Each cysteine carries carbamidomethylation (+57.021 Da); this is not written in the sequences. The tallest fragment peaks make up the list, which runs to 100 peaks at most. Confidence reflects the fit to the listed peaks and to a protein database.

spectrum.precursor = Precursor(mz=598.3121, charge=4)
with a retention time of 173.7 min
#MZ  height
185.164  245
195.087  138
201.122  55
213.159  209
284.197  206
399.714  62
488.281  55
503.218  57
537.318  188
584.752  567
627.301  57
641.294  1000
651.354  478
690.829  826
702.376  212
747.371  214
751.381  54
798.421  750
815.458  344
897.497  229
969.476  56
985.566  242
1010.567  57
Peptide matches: {"GHKEEHATDYIVLVFNAYRK": "fairly high, 90%"}
Mass error: +0.6 ppm
Order not shown by the fragments: G1-H2, K3-D9, A17-K20
Peak identities:
| m/z | ion |
|---|---|
| 185.164 | internal IV-CO |
| 195.087 | b2 |
| 213.159 | internal IV |
| 399.714 | y6^2 |
| 503.218 | b9^2 |
| 537.318 | y4 |
| 584.752 | b10^2 |
| 641.294 | b11^2 |
| 651.354 | y5 |
| 690.829 | b12^2 |
| 747.371 | b13^2 |
| 798.421 | y6 |
| 897.497 | y7 |
| 1010.567 | y8 |

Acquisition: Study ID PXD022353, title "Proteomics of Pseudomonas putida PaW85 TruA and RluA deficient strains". Sample origin: Pseudomonas putida KT2440. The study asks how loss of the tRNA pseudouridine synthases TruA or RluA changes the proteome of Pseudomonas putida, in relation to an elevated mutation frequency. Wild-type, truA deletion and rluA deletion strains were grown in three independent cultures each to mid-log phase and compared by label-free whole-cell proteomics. Proteolysis: trypsin. These spectra were measured on LTQ Orbitrap XL.